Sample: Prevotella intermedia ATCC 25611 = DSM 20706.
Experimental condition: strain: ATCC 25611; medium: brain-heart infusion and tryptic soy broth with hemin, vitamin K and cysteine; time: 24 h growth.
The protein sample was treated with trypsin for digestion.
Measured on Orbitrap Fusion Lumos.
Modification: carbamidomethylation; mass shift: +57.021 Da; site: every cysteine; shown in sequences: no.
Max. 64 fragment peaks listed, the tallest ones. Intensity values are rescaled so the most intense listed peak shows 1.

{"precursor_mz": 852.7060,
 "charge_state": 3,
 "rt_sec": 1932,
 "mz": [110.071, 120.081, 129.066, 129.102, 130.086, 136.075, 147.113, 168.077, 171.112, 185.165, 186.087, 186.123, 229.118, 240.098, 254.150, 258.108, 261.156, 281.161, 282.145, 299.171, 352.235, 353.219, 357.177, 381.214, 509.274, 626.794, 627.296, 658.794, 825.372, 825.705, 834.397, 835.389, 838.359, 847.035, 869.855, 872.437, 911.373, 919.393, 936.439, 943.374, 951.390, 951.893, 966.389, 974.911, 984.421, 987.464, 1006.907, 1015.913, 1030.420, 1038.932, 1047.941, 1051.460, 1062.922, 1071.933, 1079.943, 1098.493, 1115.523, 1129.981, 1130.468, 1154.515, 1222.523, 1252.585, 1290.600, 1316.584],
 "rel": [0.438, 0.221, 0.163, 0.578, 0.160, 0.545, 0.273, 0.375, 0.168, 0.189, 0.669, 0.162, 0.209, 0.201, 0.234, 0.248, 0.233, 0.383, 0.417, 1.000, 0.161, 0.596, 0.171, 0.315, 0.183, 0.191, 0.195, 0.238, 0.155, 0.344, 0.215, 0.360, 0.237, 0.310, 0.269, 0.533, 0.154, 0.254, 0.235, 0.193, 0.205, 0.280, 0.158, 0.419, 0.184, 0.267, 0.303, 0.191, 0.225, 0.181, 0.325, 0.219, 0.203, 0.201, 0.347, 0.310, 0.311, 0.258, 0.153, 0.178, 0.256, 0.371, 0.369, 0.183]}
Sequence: QGLVEQYCFDHQDGRWEM[Oxidation]NK
Reliability: high
Mods: oxidation on M18
Elemental formula: C109H158N32O36S2
Theoretical neutral mass: 2555.0958 Da
Precursor mass error: +0.1 ppm
Explained intensity: 66%
Bond coverage: 10 of 19
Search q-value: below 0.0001
Order not fixed by the main ion series: Q1-G2, E5-Q6, C8-D10, H11-Q12, G14-M18
Assigned peaks: 110.071: H immonium | 120.081: F immonium | 129.102: y1-H2O | 130.086: y1-NH3 | 136.075: Y immonium | 147.113: y1 | 168.077: b2-H2O | 171.112: internal-GL | 186.087: b2 | 229.118: internal-VE | 240.098: internal-EQ-H2O | 258.108: internal-EQ | 261.156: y2 | 281.161: b3-H2O | 282.145: b3-NH3 | 299.171: b3 | 357.177: internal-VEQ | 381.214: b4-NH3 | 509.274: b5-H2O | 626.794: y10-CH4SO²⁺ | 627.296: y10-CH4SO²⁺ iso1 | 658.794: y10²⁺ | 847.035: prec-NH3³⁺ | 869.855: y13²⁺ | 872.437: y7-CH4SO | 919.393: y14-CH4SO²⁺ | 936.439: y7 | 951.390: y14²⁺ | 951.893: y14²⁺ iso1 | 987.464: y8-CH4SO | 1006.907: y15-NH3²⁺ | 1047.941: y16-CH4SO²⁺ | 1051.460: y8 | 1079.943: y16²⁺ | 1115.523: y9-CH4SO | 1222.523: b10-H2O | 1252.585: y10-CH4SO | 1316.584: y10